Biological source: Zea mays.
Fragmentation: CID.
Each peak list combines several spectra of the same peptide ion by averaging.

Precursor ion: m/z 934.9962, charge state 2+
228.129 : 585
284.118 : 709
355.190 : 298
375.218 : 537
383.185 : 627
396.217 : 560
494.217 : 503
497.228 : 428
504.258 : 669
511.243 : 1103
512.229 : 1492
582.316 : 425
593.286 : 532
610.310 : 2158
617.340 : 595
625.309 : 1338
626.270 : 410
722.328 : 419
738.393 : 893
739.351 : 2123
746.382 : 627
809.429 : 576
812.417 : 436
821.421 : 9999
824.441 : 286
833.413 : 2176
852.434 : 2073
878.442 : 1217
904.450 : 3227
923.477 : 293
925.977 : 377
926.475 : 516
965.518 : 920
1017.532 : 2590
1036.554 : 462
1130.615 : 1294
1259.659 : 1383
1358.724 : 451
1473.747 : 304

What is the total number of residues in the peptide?
It has 17 residues.

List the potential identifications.
INPADVEIIASELELDK
Est. probability: 0.99

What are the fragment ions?
228.13	b2
284.12	int PAD
375.22	y3
383.19	int PADV
396.22	b4
494.22	b5-NH3
504.26	y4
511.24	b5
512.23	int PADVE
582.32	a6
593.29	b6-NH3
610.31	b6
617.34	y5
625.31	int PADVEI
722.33	b7-NH3
739.35	b7
746.38	y6
812.42	y15-H2O++
821.42	y15++
824.44	a8
833.41	y7
852.43	b8
878.44	y16++
904.45	y8
925.98	parent-H2O++
926.48	parent-NH3++
965.52	b9
1017.53	y9
1036.55	b10
1130.62	y10
1259.66	y11
1358.72	y12
1473.75	y13

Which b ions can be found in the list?
b2, b4, b5, b6, b7, b8, b9 and b10.

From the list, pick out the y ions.
y3, y4, y5, y6, y7, y8, y9, y10, y11, y12, y13, y15 and y16.